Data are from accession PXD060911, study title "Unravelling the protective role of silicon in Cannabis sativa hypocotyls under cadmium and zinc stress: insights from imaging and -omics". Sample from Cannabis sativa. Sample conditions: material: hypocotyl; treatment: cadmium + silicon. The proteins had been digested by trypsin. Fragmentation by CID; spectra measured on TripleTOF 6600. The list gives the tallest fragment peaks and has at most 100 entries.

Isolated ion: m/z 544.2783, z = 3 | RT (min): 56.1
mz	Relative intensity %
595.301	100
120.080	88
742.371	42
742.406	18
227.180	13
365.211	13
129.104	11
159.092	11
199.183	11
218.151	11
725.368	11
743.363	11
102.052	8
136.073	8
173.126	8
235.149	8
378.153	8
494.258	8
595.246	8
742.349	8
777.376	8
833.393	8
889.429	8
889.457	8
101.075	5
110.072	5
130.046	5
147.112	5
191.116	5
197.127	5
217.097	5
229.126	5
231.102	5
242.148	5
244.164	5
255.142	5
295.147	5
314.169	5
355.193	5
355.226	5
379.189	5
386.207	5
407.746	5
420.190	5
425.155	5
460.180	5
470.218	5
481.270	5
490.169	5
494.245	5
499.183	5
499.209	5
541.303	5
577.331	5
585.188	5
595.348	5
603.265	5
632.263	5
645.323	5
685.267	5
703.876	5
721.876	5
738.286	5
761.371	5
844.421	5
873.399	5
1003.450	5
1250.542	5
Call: LLQGSENFFTEFAK
ID confidence: 99%
Not ruled out: none close
Elemental formula: C76H111N17O23
Calculated monoisotopic mass: 1629.8039 Da
Intensity explained: 47%
Backbone bonds with an ion: 8 of 13
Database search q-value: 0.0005
Precursor neutral mass: 1629.813 Da
Order not fixed by the main ion series: L1-Q3, G4-N7
What each peak is: F immonium (120.080), y1 (147.112), a2 (199.183), y2 (218.151), int LQ (242.148), b3 (355.226), y3 (365.211), b5-H2O (481.270), y4 (494.258), y5 (595.301), b7 (742.371), b8 (889.429), y7 (889.457)